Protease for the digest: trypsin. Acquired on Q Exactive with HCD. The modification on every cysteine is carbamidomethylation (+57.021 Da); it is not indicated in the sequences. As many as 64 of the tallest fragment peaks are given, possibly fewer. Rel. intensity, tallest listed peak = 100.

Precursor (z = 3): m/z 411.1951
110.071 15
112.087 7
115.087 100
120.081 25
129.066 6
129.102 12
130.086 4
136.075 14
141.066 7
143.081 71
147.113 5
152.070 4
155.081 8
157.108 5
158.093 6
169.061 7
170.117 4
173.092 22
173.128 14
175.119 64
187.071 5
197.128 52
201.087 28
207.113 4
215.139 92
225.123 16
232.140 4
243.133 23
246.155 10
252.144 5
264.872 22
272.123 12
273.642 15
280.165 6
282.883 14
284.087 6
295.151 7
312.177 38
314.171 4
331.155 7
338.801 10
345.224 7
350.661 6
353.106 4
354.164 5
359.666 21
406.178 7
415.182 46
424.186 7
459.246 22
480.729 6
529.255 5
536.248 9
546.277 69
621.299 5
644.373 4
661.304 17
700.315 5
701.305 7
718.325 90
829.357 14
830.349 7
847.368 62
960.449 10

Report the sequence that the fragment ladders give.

Converting the precursor at m/z 411.1951 (3+) to neutral mass gives 1230.563 Da.

From the C-terminus, the y series, with water plus one proton (19.018) as its origin:
y1 175.119: +156.101 = R
y2 312.177: +137.058 = H
y3 459.246: +147.069 = F
y4 546.277: +87.031 = S
y5 661.304: +115.027 = D
y6 718.325: +57.021 = G
y7 847.368: +129.043 = E
y8 960.449: +113.081 = L/I
Difference between MH+ and the last y ion: 271.12 = tentatively D + R, order unknown

The b ions, taken from the N-terminus, build up from a proton (1.007):
b2 143.081: +142.074 = a mass that would fit A + A
b3 272.123: +129.042 = E

Together the steps give <gap 142.074>ELEGDSFHR, with each open stretch written as its mass. I and L are not distinguished.

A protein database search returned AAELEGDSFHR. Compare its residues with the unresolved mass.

142.074 = AA (calculated 142.074)
Whole peptide: calculated 1230.563 Da, measured 1230.563.

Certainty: very strong
Marked peaks:
imm. H 110.07
imm. R-NH3 112.09
a2 115.09
imm. F 120.08
b2 143.08
y1-H2O 157.11
y1-NH3 158.09
int. EG-H2O 169.06
int. AE-CO 173.09
y1 175.12
int. EG 187.07
int. AE 201.09
int. EL-CO 215.14
int. EL-H2O 225.12
int. EL 243.13
b3 272.12
y4++ 273.64
y2-NH3 295.15
y2 312.18
int. AEL 314.17
y5++ 331.16
y6-H2O++ 350.66
y6++ 359.67
y7-H2O++ 415.18
y7++ 424.19
y3 459.25
y8++ 480.73
y4-NH3 529.26
y9-H2O++ 536.25
y4 546.28
y5 661.30
y6-H2O 700.32
y6-NH3 701.31
y6 718.33
y7-H2O 829.36
y7 847.37
y8 960.45